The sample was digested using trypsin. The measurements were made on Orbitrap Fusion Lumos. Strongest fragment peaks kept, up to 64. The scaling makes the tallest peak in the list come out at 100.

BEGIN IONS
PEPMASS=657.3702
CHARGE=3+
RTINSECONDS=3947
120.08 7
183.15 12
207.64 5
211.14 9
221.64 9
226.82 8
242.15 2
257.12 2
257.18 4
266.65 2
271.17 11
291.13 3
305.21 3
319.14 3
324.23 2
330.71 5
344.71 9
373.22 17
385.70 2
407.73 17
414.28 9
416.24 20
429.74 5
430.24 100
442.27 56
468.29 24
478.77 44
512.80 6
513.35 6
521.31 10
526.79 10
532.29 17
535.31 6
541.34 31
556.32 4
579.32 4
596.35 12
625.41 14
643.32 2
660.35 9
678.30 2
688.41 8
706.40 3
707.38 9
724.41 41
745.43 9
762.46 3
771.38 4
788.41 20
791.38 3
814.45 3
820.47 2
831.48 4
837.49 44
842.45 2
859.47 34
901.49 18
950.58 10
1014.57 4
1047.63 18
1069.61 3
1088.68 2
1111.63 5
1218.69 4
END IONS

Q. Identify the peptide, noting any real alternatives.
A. (tmtpro)-HVFGNPLIQQPLM(ox)R [99%]

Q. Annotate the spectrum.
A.
y4: 532.29
y4++: 266.65
y5: 660.35
y6: 788.41
y7: 901.49
y8: 1014.57
y9: 1111.63
y9++: 556.32
b1: 442.27
b1++: 221.64
b2: 541.34
b2++: 271.17
b3: 688.41
b3++: 344.71
b4: 745.43
b4++: 373.22
b5: 859.47
b5++: 430.24
b6++: 478.77
b7: 1069.61
b7++: 535.31
y4-CH4SO: 468.29
y5-CH4SO: 596.35
y5-NH3: 643.32
y6-CH4SO: 724.41
y6-NH3: 771.38
y7-CH4SO: 837.49
y8-CH4SO: 950.58
y9-CH4SO: 1047.63
y11-CH4SO: 1218.69
b5-NH3: 842.45
b7-NH3++: 526.79
a1: 414.28
a2: 513.35
a5: 831.48
PL-CO internal: 183.15
PL internal: 211.14
IQ internal: 242.15
QQ internal: 257.12
FGN internal: 319.14
PLI internal: 324.23
imm. F: 120.08
tag ion: 305.21

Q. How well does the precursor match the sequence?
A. The deviation from the calculated m/z of 657.3704 is -0.2 ppm.

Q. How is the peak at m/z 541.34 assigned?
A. m/z 541.34 is assigned as b2, that is, the first 2 residues (HV), charge 1+.